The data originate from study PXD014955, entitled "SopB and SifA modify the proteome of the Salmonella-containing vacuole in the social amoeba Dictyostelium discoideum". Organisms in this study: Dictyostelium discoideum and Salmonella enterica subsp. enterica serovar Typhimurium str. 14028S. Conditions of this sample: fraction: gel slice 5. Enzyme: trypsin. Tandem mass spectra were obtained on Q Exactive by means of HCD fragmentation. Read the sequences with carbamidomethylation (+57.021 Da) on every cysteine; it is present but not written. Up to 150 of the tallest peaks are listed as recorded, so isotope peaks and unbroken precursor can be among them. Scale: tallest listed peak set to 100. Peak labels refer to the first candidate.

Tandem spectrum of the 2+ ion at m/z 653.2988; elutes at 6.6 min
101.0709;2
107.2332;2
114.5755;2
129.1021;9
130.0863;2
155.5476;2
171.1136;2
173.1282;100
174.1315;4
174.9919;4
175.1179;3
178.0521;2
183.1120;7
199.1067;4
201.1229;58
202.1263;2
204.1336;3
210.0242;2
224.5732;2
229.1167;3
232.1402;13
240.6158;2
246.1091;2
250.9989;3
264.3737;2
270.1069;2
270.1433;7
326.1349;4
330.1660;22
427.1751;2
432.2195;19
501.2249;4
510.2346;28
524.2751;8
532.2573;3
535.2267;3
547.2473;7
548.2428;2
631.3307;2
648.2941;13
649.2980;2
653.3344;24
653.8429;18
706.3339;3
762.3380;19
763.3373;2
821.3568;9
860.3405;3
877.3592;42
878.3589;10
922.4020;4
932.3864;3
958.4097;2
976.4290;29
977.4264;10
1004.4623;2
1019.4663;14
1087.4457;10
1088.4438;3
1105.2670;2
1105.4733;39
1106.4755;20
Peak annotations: {"173.1282": "a2", "174.1315": "a2 13C", "175.1179": "y1", "183.1120": "b2-18", "201.1229": "b2", "202.1263": "b2 13C", "229.1167": "int. VE", "232.1402": "y2", "330.1660": "b3", "432.2195": "y4", "547.2473": "y5", "648.2941": "y6", "649.2980": "y6 13C", "762.3380": "y7", "763.3373": "y7 13C", "860.3405": "y8-17", "877.3592": "y8", "878.3589": "y8 13C", "976.4290": "y9", "977.4264": "y9 13C", "1105.4733": "y10", "1106.4755": "y10 13C"}
Rank 1: TVEVDNTDAEGR, probability 99%
Mass error: -1.1 ppm; Species: Dictyostelium discoideum; Order taken from the database: T1-V2, A9-E10